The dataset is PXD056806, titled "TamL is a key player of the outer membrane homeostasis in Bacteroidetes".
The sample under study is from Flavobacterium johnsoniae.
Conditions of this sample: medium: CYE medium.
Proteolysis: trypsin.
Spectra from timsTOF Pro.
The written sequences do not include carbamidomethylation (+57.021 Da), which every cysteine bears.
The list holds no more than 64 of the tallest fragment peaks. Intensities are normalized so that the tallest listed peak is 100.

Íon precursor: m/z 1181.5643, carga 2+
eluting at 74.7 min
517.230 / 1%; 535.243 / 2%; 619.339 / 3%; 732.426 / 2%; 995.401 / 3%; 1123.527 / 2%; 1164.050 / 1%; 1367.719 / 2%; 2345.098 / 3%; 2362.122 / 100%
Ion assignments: [(535.24, "b6"), (619.34, "y6"), (732.43, "y7"), (995.40, "b11"), (1367.72, "y12"), (2362.12, "prec")]
Suggested sequence: GGYGVTGNDSSPDFLYLSTIGNK
Est. probability: 0.60